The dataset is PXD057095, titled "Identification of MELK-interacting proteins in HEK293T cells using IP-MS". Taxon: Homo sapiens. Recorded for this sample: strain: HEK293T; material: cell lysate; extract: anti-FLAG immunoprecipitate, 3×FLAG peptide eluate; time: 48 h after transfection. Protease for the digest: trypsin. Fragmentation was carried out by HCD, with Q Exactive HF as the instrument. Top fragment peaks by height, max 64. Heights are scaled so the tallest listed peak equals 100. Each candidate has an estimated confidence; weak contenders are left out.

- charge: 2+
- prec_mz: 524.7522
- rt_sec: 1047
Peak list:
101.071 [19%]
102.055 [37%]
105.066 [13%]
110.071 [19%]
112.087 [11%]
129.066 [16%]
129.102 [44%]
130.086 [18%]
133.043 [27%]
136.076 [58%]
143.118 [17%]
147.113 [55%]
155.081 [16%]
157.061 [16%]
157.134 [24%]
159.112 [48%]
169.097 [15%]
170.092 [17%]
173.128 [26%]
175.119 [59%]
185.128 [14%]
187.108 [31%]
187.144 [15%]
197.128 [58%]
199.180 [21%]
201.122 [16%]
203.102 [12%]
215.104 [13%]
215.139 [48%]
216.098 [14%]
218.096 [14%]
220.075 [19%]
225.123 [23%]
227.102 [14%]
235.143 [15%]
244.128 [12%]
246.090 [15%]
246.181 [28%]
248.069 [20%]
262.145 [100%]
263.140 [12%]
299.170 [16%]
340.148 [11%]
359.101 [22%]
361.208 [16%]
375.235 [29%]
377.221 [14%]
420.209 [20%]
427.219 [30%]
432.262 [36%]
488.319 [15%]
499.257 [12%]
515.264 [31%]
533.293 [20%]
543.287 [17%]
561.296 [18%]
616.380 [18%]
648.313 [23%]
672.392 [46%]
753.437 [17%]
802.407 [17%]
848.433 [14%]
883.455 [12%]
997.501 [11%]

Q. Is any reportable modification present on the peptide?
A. Yes. Modification entry: carbamidomethylation on C1.

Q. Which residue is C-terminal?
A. Lysine (K).

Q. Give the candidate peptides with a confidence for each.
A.
#1 C(+57.02)SEPTLDVK: 99%

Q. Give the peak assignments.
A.
mz,ion
147.113,y1+
246.181,y2+
361.208,y3+
672.392,y6+
248.069,b2+
129.102,y1-H2O+
130.086,y1-NH3+
359.101,b3-H2O+
133.043,a1+
220.075,a2+
102.055,imm(E)

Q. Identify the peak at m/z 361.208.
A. m/z 361.208 is due to y3+, that is, the last 3 residues (DVK), charge 1+.

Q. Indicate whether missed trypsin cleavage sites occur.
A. There are none.

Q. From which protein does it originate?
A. Mitogen-activated protein kinase 10 (MAPK10, P53779), residues 9 to 17.